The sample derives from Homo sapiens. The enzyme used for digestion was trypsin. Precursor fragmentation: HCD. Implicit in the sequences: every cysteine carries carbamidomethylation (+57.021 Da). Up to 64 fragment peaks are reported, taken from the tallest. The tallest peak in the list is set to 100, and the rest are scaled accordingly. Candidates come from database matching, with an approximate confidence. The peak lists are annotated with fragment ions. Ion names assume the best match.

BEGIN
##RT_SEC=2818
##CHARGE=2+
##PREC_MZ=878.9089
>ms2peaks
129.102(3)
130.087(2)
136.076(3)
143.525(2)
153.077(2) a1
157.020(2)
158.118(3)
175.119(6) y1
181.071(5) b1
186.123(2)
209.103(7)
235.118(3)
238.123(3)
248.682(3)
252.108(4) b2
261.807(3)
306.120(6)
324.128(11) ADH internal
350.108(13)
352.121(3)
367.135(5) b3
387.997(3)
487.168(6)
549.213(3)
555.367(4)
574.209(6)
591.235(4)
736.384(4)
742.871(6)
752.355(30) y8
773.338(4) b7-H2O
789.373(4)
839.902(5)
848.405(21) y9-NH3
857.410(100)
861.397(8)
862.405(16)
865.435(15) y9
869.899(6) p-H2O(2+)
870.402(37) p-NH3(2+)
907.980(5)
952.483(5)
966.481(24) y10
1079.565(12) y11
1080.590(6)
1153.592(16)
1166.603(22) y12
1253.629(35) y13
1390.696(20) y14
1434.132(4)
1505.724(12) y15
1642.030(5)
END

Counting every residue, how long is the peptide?
It has 17 residues.

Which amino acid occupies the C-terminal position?
R, arginine.

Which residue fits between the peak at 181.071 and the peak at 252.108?
Peak-to-peak difference 71.037; matches alanine (A), residue mass 71.037.

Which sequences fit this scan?
1. [Carbamyl]-HADHSSLTLGSGSSTTR - 99%